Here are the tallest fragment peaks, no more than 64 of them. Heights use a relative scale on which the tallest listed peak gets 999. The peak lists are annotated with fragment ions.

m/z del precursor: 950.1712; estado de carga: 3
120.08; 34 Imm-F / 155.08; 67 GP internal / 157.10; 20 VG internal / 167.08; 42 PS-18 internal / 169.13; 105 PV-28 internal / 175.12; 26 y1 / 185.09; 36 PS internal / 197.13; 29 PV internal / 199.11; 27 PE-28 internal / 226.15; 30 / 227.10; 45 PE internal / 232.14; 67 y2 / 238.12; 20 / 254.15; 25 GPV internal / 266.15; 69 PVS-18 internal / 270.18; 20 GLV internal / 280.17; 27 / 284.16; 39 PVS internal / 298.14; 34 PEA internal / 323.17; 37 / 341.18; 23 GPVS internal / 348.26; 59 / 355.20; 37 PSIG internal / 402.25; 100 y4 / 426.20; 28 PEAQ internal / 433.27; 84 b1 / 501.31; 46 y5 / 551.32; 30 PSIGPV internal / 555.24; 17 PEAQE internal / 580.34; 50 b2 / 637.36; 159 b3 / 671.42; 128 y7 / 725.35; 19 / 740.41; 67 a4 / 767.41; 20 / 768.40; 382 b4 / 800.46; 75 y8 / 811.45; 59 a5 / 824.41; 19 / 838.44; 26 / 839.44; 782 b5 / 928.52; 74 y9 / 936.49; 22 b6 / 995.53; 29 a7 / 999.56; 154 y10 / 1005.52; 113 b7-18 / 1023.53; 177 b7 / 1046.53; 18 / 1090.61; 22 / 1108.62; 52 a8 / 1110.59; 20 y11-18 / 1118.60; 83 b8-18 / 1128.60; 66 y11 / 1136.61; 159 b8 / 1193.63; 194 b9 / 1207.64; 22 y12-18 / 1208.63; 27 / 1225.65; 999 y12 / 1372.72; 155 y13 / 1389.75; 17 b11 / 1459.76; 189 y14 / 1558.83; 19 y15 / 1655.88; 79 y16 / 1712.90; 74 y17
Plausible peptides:
1. (+304.21)-QFGMAPSIGPVSFPEAQEGLVGIGR	99%
Modified residues: a TMTpro tag on the N-terminus | Error: +0.1 ppm | Explained intensity: 94% | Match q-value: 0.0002 | Species: Rattus norvegicus | Observed mass: 2847.492 Da | Order taken from the database: G19-L20, G22-I23

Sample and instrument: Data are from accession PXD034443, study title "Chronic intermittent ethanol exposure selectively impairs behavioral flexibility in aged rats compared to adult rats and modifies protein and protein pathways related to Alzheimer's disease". The sample comes from Rattus norvegicus. Experimental condition: material: hippocampus; time: aged (70 weeks old at start); tmt mix: ethanol gavage and water gavage rats; fraction: 7. For digestion, trypsin was used. The measurements were made on Q Exactive HF.